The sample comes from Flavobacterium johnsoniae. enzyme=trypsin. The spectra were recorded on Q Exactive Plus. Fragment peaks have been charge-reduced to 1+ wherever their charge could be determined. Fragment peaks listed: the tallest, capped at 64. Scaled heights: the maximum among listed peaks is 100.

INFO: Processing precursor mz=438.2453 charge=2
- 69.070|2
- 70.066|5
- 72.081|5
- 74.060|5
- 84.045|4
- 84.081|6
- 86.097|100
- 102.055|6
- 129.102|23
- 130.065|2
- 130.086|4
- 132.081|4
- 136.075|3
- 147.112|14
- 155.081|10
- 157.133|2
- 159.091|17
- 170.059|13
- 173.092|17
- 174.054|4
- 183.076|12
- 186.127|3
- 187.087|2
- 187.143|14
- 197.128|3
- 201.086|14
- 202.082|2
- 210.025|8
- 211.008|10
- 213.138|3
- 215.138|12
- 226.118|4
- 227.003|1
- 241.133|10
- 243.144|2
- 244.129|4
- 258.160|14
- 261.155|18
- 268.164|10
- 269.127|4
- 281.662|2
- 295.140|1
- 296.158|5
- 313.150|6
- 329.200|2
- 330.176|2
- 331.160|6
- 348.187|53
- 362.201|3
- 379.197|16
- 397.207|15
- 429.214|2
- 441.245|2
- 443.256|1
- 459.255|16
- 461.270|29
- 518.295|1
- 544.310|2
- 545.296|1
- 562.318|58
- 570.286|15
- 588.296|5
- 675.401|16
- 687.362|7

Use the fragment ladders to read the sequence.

A neutral mass of 874.476 Da follows from the precursor at m/z 438.2453 with charge 2+.

With water plus a proton (19.018) as the starting point, the y ladder from the C-terminus reads:
y1 147.112: +128.094 = K
y2 261.155: +114.043 = N
y3 348.187: +87.032 = S
y4 461.270: +113.083 = L/I
y5 562.318: +101.048 = T
y6 675.401: +113.083 = L/I
Delta (MH+ - last y): 200.08 = tentatively A + E, order unknown

Reading, N- to C-terminus: [200.08 Da]LTLSNK (unresolved stretches are given as masses). Any L could be I.

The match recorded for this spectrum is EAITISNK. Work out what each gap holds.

- EA: calculated 200.080, observed 200.08
The whole peptide comes to 874.476 Da, against 874.476 measured.

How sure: 0.99
Annotation: 86.097 [imm. L/I], 562.318 [y5+], 348.187 [y3+], 461.270 [y4+], 129.102 [y1-H2O+], 261.155 [y2+], 173.092 [a2+], 675.401 [y6+], 397.207 [b4-H2O+], 187.143 [int IT-CO], 147.112 [y1+], 201.086 [b2+], 183.076 [b2-H2O+], 215.138 [int IT], 102.055 [a1+], 331.160 [y3-NH3+], 84.081 [imm. K-NH3], 296.158 [b3-H2O+], 74.060 [imm. T], 130.086 [y1-NH3+], 84.045 [imm. E-H2O], 244.129 [y2-NH3+], 197.128 [int IT-H2O], 544.310 [y5-H2O+], 281.662 [y5++], 243.144 [y2-H2O+], 330.176 [y3-H2O+], 329.200 [y6-H2O++], 202.082 [int SN], 443.256 [y4-H2O+], 545.296 [y5-NH3+]